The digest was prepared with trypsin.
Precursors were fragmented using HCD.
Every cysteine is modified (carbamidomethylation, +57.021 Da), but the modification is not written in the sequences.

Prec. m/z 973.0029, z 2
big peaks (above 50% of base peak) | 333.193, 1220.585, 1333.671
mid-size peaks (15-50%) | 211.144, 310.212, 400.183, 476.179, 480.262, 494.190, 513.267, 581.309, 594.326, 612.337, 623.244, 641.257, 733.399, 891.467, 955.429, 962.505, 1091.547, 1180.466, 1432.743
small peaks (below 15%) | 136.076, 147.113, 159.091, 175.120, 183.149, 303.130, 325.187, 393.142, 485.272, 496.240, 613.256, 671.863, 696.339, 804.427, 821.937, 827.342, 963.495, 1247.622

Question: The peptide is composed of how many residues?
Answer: Residue count: 19.

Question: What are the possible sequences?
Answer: TSNPLVLEEASASQAGSRK
Reliability: firm

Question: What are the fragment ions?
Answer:
- y1, 147.11
- internal PL-CO, 183.15
- internal PL, 211.14
- b3, 303.13
- internal PLV, 310.21
- internal NPL, 325.19
- b4, 400.18
- a5, 485.27
- b5-NH3, 496.24
- b5, 513.27
- b6-H2O, 594.33
- b6, 612.34
- y7, 733.40
- y8, 804.43
- y16²⁺, 821.94
- y9, 891.47
- y10, 962.51
- y11, 1091.55
- y12, 1220.59
- y13, 1333.67
- y14, 1432.74

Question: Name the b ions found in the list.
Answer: b3, b4, b5 and b6.